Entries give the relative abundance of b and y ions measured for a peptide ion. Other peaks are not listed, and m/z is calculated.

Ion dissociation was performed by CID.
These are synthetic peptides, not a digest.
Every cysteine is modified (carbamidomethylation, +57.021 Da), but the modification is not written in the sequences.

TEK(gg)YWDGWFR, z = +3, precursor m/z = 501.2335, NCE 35
175.119 2 y(1)
231.098 17 b(2)
254.637 2 y(3)^2
283.148 4 y(4)^2
318.653 2 b(4)^2
322.187 23 y(2)
340.661 7 y(5)^2
411.693 19 b(5)^2
433.701 10 y(6)^2
469.206 49 b(6)^2
473.235 16 b(3)
508.267 10 y(3)
515.232 6 y(7)^2
565.288 40 y(4)
590.757 5 b(8)^2
636.299 100 b(4)
680.315 27 y(5)
700.823 3 y(9)^2
822.378 5 b(5)
866.394 3 y(6)
937.405 2 b(6)
994.427 1 b(7)

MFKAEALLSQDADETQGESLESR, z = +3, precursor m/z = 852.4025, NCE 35
262.151 7 y(2)
339.668 2 b(6)^2
391.194 12 y(3)
407.211 2 b(3)
453.220 5 y(8)^2
478.248 2 b(4)
496.268 2 b(9)^2
503.744 5 y(9)^2
504.278 15 y(4)
560.297 5 b(10)^2
568.265 5 y(10)^2
591.310 34 y(5)
607.291 10 b(5)
617.810 7 b(11)^2
625.778 7 y(11)^2
653.329 10 b(12)^2
661.297 10 y(12)^2
678.328 12 b(6)
710.842 24 b(13)^2
720.352 22 y(6)
775.364 20 b(14)^2
777.374 100 y(7)
782.840 17 y(14)^2
791.412 34 b(7)
825.888 83 b(15)^2
826.356 71 y(15)^2
882.898 10 y(16)^2
889.917 15 b(16)^2
904.496 44 b(8)
905.432 49 y(8)
918.428 12 b(17)^2
939.440 12 y(17)^2
974.958 10 y(18)^2
982.949 20 b(18)^2
991.528 10 b(9)
1006.480 71 y(9)
1026.465 12 b(19)^2
1039.480 10 y(19)^2
1074.998 15 y(20)^2
1083.007 5 b(20)^2
1119.587 7 b(10)
1135.523 15 y(10)
1139.046 10 y(21)^2
1147.528 12 b(21)^2
1191.044 2 b(22)^2
1212.580 2 y(22)^2
1234.614 7 b(11)
1250.550 15 y(11)
1305.651 7 b(12)
1321.587 10 y(12)
1420.678 2 b(13)
1436.614 10 y(13)
1549.720 5 b(14)
1651.704 5 y(15)

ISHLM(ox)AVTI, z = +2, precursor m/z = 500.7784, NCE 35
201.123 2 b(2)
233.150 56 y(2)
332.218 2 y(3)
338.182 1 b(3)
384.707 6 b(7)^2
403.255 13 y(4)
435.231 49 b(8)^2
444.236 1 y(8)^2
451.266 2 b(4)
550.291 2 y(5)
598.302 7 b(5)
669.339 6 b(6)
768.407 100 b(7)
869.455 38 b(8)

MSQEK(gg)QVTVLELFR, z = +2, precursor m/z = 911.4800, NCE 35
322.187 11 y(2)
347.138 2 b(3)
435.271 25 y(3)
476.181 7 b(4)
564.314 40 y(4)
673.893 7 y(10)^2
677.398 87 y(5)
718.319 23 b(5)
738.414 4 y(11)^2
776.466 34 y(6)
802.444 4 y(12)^2
824.424 1 b(13)^2
845.960 15 y(13)^2
846.377 26 b(6)
877.514 100 y(7)
945.446 32 b(7)
976.583 43 y(8)
1046.494 12 b(8)
1104.641 56 y(9)
1145.562 31 b(9)
1258.646 18 b(10)
1346.779 20 y(10)
1387.689 13 b(11)
1475.822 9 y(11)
1500.773 8 b(12)
1647.841 7 b(13)

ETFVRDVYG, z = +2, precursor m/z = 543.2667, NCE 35
231.098 4 b(2)
239.103 83 y(2)
378.166 4 b(3)
424.219 7 b(7)^2
428.222 9 y(7)^2
453.198 2 y(4)
477.234 7 b(4)
478.745 4 y(8)^2
505.751 100 b(8)^2
609.299 28 y(5)
633.336 4 b(5)
708.367 13 y(6)
748.362 2 b(6)
847.431 80 b(7)
855.436 22 y(7)

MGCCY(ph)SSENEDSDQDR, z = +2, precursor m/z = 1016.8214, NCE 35
290.146 1 y(2)
349.100 8 b(3)
418.204 25 y(3)
509.131 3 b(4)
533.231 15 y(4)
620.263 69 y(5)
735.290 61 y(6)
752.160 29 b(5)
839.192 15 b(6)
842.775 8 y(13)^2
864.333 42 y(7)
922.790 37 y(14)^2
926.224 7 b(7)
951.301 18 y(15)^2
978.376 96 y(8)
1055.267 22 b(8)
1107.418 22 y(9)
1169.310 13 b(9)
1194.451 66 y(10)
1281.483 100 y(11)
1298.352 29 b(10)
1413.379 37 b(11)
1500.411 8 b(12)
1524.512 26 y(12)
1615.438 16 b(13)
1684.543 12 y(13)
1743.497 4 b(14)
1858.524 14 b(15)

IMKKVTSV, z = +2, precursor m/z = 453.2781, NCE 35
205.118 8 y(2)
245.132 13 b(2)
306.166 3 y(3)
331.216 9 y(6)^2
351.223 1 b(6)^2
373.227 2 b(3)
394.739 7 b(7)^2
396.736 45 y(7)^2
405.234 1 y(4)
501.322 3 b(4)
533.329 22 y(5)
600.390 8 b(5)
661.424 100 y(6)
701.438 9 b(6)
788.470 3 b(7)
792.465 21 y(7)

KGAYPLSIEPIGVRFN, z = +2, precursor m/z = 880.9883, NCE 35
420.224 36 b(4)
436.230 7 y(3)
517.277 2 b(5)
535.299 2 y(4)
592.320 10 y(5)
630.361 10 b(6)
663.377 2 b(13)^2
671.380 8 y(12)^2
705.404 2 y(6)
717.393 8 b(7)
741.427 20 b(14)^2
752.912 10 y(13)^2
802.457 80 y(7)
814.962 20 b(15)^2
830.477 20 b(8)
931.500 38 y(8)
959.520 39 b(9)
1044.584 18 y(9)
1131.616 31 y(10)
1169.656 8 b(11)
1226.678 3 b(12)
1244.700 10 y(11)
1325.746 34 b(13)
1341.753 100 y(12)
1504.816 5 y(13)
1575.853 2 y(14)
1632.874 7 y(15)

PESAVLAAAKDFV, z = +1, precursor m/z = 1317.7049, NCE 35
484.240 4 b(5)
508.277 3 y(4)
579.314 6 y(5)
597.324 9 b(6)
650.351 8 y(6)
668.361 13 b(7)
721.388 14 y(7)
739.398 22 b(8)
810.436 30 b(9)
834.472 7 y(8)
933.540 2 y(9)
938.531 11 b(10)
1004.578 2 y(10)
1053.557 60 b(11)
1091.609 13 y(11)
1200.626 100 b(12)
1220.652 4 y(12)

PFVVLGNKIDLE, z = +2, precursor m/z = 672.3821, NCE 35
245.128 21 b(2)
261.145 16 y(2)
344.197 25 b(3)
376.171 3 y(3)
443.265 41 b(4)
542.313 33 b(10)^2
556.349 79 b(5)
598.856 59 b(11)^2
613.371 5 b(6)
617.350 8 y(5)
727.414 13 b(7)
731.393 3 y(6)
788.415 100 y(7)
855.509 3 b(8)
901.499 43 y(8)
968.593 21 b(9)
1000.567 31 y(9)
1083.620 59 b(10)
1099.636 36 y(10)
1196.704 13 b(11)